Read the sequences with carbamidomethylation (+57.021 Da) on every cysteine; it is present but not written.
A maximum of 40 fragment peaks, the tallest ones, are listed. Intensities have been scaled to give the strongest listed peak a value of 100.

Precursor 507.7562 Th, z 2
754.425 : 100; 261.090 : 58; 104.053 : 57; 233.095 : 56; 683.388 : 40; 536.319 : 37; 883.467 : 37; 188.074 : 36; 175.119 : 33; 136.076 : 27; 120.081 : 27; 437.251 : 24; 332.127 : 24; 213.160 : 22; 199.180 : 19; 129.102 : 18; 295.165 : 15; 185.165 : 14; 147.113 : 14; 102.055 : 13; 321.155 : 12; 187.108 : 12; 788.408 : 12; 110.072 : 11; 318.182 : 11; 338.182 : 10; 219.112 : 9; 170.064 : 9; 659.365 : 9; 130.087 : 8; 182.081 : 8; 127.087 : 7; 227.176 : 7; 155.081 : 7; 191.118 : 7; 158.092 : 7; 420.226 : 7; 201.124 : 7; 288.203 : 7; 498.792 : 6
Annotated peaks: y1 at 175.12; y2 at 338.18; y3 at 437.25; y4 at 536.32; y5 at 683.39; y6 at 754.43; y7 at 883.47; b2 at 261.09; b3 at 332.13; y1-NH3 at 158.09; y2-NH3 at 321.16; y3-NH3 at 420.23; a2 at 233.10; int. AF-CO at 191.12; int. AF at 219.11; int. AFV at 318.18; Imm-E at 102.06; Imm-M at 104.05; Imm-F at 120.08; Imm-Y at 136.08
Best hit: MEAFVVYR
Estimated probability: 99%
Modifications: none
Molecular formula: C47H71N11O12S
Theoretical neutral mass: 1013.5004 Da
Intensity explained: 71%
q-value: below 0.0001
Measured neutral mass: 1013.498 Da

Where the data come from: The sample was taken from Homo sapiens. Sample conditions: strain: U2OS; material: cells. Proteins were subjected to digestion with trypsin. Spectra were acquired on Q Exactive.